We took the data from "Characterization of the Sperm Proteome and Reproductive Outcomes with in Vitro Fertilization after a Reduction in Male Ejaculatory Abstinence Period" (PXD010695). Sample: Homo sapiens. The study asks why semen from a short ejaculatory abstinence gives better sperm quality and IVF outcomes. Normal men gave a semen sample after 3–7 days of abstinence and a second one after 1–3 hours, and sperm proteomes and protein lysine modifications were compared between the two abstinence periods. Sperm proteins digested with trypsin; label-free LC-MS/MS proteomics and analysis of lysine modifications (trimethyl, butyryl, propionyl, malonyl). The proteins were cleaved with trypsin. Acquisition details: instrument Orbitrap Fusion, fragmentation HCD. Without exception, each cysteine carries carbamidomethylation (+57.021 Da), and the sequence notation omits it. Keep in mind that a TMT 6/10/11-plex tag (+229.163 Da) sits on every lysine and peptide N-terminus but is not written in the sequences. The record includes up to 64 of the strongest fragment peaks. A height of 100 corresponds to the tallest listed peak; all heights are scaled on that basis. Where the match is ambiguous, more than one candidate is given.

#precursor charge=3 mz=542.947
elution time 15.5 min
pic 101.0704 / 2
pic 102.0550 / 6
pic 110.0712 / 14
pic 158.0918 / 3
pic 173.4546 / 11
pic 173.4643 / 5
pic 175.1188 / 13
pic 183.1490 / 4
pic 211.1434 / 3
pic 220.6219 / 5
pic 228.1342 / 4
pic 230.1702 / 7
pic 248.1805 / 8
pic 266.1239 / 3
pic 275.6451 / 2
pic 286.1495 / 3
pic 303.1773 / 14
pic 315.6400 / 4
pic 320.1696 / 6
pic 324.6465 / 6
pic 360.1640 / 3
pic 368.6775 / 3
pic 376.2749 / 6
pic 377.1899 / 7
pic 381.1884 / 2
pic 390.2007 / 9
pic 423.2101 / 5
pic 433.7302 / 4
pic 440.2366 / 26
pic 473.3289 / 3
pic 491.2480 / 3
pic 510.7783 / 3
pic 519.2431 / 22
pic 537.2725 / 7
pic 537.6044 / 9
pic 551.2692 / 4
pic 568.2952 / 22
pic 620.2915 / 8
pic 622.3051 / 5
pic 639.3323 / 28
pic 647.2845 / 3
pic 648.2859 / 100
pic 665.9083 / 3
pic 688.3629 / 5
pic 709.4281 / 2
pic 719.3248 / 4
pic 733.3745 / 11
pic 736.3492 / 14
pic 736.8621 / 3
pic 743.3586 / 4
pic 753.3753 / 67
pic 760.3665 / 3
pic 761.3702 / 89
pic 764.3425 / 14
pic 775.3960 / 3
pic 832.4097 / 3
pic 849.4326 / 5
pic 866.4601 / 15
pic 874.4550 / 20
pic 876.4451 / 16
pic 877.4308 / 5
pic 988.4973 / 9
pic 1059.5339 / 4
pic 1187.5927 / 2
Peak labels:
ion	m/z
y1 +R	175.1188
y2 +Q	303.1773
y3 +H	440.2366
y3++	220.6219
y4 +Q	568.2952
y5 +A	639.3323
y5++	320.1696
y6 +N	753.3753
y6++	377.1899
y7 +L	866.4601
y7++	433.7302
b1 +C	390.2007
b2 +E	519.2431
b3 +E	648.2859
b4 +L	761.3702
b5 +L	874.4550
b6 +N	988.4973
b7 +A	1059.5339
b8 +Q	1187.5927
y1-NH3	158.0918
y2-NH3	286.1495
y3-NH3	423.2101
y4-NH3	551.2692
y5-NH3	622.3051
y6-NH3	736.3492
y6-NH3++	368.6775
y7-NH3	849.4326
b4-H2O	743.3586
a2	491.2480
a3	620.2915
a4	733.3745
prec-NH3+++	537.2725
int. LN	228.1342
int. QH	266.1239
immonium Q	101.0704
immonium E	102.0550
immonium H	110.0712
tag ion	230.1702
prec-NH3+++ isotope	537.6044
Suggested sequence: CEELLNAQHQR
Estimated confidence: 99%
Elemental formula: C64[13C]4H112N21[15N]O22S
Theoretical neutral mass: 1625.8147 Da
Explained intensity: 83%
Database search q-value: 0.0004
Measured neutral mass: 1625.819 Da
Residues the ladder does not order: none